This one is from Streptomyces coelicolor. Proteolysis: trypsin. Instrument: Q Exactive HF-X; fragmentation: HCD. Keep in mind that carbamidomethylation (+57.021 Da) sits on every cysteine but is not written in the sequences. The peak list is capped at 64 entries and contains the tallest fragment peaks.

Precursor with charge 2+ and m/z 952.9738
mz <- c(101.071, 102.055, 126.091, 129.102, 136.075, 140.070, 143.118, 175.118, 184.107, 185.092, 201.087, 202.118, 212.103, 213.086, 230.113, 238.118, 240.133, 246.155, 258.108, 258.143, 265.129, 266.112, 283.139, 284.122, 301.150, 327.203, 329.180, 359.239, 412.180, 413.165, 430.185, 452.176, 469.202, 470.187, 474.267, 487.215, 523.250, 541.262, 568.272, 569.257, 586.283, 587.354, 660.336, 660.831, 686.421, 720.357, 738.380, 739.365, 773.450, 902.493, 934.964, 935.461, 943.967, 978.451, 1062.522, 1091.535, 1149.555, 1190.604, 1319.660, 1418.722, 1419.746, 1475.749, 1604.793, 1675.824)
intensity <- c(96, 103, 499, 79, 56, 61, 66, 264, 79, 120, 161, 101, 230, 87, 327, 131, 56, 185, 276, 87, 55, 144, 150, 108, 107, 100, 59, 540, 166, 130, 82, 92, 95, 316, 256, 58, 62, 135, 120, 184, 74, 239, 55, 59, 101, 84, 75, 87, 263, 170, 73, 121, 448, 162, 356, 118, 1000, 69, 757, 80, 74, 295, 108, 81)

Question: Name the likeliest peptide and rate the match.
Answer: QTAEGVK[Acetyl]SCESVLDLAR 99%

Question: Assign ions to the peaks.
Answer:
* 1149.56 = y10+
* 1319.66 = y11+
* 359.24 = y3+
* 126.09 = immonium K(ac)-NH3
* 943.97 = p-H2O++
* 1062.52 = y9+
* 230.11 = b2+
* 470.19 = b5-NH3+
* 1475.75 = y13+
* 258.11 = AEG internal
* 175.12 = y1+
* 773.45 = y7+
* 474.27 = y4+
* 587.35 = y5+
* 212.10 = b2-H2O+
* 246.16 = y2+
* 569.26 = b6-NH3+
* 902.49 = y8+
* 412.18 = b4-H2O+
* 201.09 = AE internal
* 283.14 = b3-H2O+
* 413.17 = b4-NH3+
* 568.27 = b6-H2O+
* 284.12 = b3-NH3+
* 1604.79 = y14+
* 301.15 = b3+
* 102.06 = immonium E
* 202.12 = a2+
* 686.42 = y6+
* 327.20 = GVK[Acetyl] internal
* 101.07 = a1+
* 469.20 = b5-H2O+
* 739.37 = b7-NH3+
* 213.09 = b2-NH3+
* 258.14 = K[Acetyl]S internal
* 1675.82 = y15+
* 1418.72 = y12+
* 738.38 = y13++
* 586.28 = b6+
* 143.12 = immonium K(ac)
* 523.25 = y9-NH3++
* 660.83 = y11++ isotope
* 487.22 = b5+
* 240.13 = K[Acetyl]S-H2O internal
* 660.34 = y11++

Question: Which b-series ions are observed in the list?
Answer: b2, b3, b5 and b6.

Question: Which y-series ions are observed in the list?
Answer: y1, y2, y3, y4, y5, y6, y7, y8, y9, y10, y11, y12, y13, y14 and y15.

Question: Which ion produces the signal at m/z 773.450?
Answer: The peak at m/z 773.450 belongs to y7+, i.e. the last 7 residues (SVLDLAR), charge 1+.

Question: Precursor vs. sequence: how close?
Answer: Calculated m/z 952.9727 implies an error of +1.1 ppm.